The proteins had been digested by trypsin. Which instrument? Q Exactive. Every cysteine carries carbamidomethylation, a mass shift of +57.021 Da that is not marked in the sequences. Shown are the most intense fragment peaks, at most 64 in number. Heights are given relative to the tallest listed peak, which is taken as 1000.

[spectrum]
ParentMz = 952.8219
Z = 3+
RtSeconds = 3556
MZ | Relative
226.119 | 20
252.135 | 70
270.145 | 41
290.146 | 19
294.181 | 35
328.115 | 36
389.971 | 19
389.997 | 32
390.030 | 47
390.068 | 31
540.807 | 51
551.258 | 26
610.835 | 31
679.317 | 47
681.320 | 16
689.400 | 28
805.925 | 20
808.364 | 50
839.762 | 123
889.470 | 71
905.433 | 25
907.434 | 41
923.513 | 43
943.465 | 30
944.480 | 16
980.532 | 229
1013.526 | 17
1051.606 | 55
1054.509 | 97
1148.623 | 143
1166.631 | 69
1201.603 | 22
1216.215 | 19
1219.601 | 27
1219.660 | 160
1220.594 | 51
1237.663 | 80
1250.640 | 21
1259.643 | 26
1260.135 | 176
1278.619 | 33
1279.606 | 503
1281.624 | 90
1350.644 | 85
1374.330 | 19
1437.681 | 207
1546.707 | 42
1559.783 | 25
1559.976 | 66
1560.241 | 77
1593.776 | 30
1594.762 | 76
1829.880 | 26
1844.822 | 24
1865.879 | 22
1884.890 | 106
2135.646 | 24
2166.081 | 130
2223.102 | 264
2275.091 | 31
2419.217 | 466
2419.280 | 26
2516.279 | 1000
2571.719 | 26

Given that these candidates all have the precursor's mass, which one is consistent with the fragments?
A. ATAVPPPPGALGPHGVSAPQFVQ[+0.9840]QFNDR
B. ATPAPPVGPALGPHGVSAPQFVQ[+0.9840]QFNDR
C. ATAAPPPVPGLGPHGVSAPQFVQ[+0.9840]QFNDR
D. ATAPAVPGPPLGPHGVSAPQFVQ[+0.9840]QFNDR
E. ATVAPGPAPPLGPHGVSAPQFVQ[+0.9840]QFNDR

Chosen: B (ATPAPPVGPALGPHGVSAPQFVQ[+0.9840]QFNDR).

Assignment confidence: probable, 95%
Peak identities: 2516.279 y24, 1279.606 y10, 2419.217 y23, 2223.102 y21, 1437.681 y12, 2166.081 y20, 1884.890 y17, 1054.509 y8, 1350.644 y11, 252.135 b3-H2O, 808.364 y6, 679.317 y5, 907.434 y7, 270.145 b3, 294.181 internal PPV, 1593.776 y14, 551.258 y4, 905.433 y16-H2O++, 1201.603 y23-NH3++, 226.119 internal PQ, 290.146 y2